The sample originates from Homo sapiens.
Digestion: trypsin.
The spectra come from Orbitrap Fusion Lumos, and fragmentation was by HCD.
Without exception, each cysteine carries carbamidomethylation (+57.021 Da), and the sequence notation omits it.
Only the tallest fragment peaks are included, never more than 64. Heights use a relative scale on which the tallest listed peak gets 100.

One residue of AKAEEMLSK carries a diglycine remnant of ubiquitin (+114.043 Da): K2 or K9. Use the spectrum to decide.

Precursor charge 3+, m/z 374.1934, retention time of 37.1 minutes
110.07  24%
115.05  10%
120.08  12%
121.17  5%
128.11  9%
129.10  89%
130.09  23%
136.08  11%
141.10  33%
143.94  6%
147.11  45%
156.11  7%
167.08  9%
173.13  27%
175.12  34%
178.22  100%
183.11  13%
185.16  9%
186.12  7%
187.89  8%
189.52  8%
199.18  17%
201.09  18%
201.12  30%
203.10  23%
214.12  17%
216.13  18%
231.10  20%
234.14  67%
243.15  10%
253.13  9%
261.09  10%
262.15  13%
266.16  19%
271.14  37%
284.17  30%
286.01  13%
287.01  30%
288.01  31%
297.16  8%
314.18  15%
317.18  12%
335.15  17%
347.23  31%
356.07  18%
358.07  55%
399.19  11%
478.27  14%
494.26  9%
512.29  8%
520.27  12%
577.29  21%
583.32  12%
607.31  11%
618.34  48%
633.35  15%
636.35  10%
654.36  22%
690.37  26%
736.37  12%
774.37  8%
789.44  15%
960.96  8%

Answer: K2 (AK[GG]AEEMLSK). ion(s): y1 at 147.11, y2 at 234.14 and y3 at 347.23 | fits: K2 | does not fit: K9.

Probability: 0.99
Peaks accounted for:
y1	147.11
y2	234.14
y3	347.23
y4	478.27
y5	607.31
b2	314.18
y1-H2O	129.10
y1-NH3	130.09
y2-H2O	216.13
b2-NH3	297.16